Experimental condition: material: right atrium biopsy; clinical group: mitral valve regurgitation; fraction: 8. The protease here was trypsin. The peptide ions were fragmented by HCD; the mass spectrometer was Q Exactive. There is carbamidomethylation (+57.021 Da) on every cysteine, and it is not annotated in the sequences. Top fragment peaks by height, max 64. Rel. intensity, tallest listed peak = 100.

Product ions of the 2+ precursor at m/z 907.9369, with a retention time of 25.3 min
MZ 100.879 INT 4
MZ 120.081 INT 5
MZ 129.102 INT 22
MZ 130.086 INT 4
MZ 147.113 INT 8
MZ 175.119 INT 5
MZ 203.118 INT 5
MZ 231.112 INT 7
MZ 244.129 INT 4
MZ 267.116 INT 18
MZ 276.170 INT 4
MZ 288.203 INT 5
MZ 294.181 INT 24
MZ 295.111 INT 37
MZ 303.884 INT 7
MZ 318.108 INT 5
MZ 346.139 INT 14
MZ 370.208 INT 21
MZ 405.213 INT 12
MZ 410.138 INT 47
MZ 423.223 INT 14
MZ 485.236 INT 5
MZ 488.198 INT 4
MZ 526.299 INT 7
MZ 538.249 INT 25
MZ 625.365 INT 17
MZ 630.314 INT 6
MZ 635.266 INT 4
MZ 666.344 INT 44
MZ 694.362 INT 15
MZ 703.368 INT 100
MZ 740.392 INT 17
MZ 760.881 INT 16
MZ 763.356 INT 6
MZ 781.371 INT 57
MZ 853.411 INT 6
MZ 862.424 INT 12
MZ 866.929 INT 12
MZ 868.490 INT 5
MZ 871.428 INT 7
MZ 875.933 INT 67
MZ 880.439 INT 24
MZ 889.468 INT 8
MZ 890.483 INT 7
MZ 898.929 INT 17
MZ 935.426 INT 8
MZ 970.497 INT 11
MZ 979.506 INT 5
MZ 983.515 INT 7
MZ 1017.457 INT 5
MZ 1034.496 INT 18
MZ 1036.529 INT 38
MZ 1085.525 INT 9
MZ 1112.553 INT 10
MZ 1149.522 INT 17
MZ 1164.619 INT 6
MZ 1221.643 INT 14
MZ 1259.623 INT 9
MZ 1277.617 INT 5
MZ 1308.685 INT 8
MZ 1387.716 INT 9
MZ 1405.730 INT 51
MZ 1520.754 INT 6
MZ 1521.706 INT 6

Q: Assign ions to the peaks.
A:
ion	m/z
imm. F	120.081
y1-18	129.102
y1-17	130.086
y1	147.113
b2-64	231.112
internal-N[+0.9840]K	244.129
a2	267.116
y2-18	276.170
y2	294.181
b2	295.111
b3-64	346.139
internal-PSGK	370.208
y3-18	405.213
b3	410.138
y3	423.223
internal-N[+0.9840]KDE	488.198
internal-PSGKGV	526.299
y4	538.249
y5	666.344
y13-18(2+)	694.362
y13(2+)	703.368
y14(2+)	760.881
y6-18	763.356
y6	781.371
y7-18	862.424
b9-64	871.428
prec-64(2+)	875.933
y7	880.439
prec-18(2+)	898.929
b9	935.426
b10-64	970.497
y8	979.506
b10	1034.496
y9	1036.529
b11-64	1085.525
b11	1149.522
y10	1164.619
y11	1221.643
b12	1277.617
y12	1308.685
y13-18	1387.716
y13	1405.730
y14	1520.754

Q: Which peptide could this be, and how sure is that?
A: M[+15.9949]FDPSGKGVVN[+0.9840]KDEFK
Probability: 99%
Could also be: nothing close

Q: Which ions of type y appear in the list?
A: y1, y2, y3, y4, y5, y6, y7, y8, y9, y10, y11, y12, y13 and y14.